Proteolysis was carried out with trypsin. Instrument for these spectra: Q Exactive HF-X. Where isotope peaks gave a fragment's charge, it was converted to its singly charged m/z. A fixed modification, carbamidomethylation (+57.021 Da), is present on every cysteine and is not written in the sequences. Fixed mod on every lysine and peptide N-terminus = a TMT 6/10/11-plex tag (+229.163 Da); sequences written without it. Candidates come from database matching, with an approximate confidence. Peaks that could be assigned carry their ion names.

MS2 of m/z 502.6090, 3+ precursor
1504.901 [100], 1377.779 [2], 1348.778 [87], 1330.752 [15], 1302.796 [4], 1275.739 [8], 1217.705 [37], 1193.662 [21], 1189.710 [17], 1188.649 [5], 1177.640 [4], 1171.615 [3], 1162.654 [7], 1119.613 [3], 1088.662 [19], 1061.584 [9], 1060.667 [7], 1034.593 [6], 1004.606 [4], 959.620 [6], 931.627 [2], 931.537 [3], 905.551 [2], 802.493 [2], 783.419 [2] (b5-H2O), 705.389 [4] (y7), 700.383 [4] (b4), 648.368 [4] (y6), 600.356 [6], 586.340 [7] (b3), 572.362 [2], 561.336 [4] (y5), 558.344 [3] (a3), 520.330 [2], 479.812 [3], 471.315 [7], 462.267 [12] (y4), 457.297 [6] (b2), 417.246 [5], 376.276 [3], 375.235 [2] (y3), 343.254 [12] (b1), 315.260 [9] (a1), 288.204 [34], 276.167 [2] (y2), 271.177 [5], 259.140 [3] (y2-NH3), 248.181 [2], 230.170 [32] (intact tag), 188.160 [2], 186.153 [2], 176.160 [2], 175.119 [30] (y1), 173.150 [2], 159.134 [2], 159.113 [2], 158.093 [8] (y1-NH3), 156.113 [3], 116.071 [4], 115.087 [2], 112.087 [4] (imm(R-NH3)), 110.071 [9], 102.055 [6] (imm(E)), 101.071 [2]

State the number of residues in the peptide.
The peptide has 12 residues.

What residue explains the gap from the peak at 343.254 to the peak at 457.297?
The distance between the peaks is 114.043, which fits the residue mass of asparagine (N), 114.043.

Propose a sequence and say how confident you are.
INENTGSVSVTR
Posterior probability: 99%
Not ruled out: none close